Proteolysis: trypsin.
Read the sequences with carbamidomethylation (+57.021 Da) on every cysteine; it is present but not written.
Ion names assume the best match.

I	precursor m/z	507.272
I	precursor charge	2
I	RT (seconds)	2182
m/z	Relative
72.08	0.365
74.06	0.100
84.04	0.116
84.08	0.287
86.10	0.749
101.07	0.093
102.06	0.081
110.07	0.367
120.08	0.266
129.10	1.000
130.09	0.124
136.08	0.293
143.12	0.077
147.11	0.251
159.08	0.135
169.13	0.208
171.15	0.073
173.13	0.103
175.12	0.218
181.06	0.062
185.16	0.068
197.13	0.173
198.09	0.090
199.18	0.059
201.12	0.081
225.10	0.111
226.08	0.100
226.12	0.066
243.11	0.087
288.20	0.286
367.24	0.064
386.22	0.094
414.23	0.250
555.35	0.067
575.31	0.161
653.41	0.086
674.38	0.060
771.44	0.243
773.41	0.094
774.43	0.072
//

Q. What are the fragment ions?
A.
- y1+, 175.12
- y2+, 288.20
- y5+, 575.31
- y6+, 674.38
- y7+, 771.44
- y7++, 386.22
- b2+, 243.11
- b2-H2O+, 225.10
- b2-NH3+, 226.08
- a1+, 101.07
- Imm-V, 72.08
- Imm-T, 74.06
- Imm-Q-NH3, 84.04
- Imm-L/I, 86.10

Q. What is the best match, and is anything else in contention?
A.
- QNPVATDLR (prob. 99%)

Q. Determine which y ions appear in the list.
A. y1, y2, y5, y6 and y7.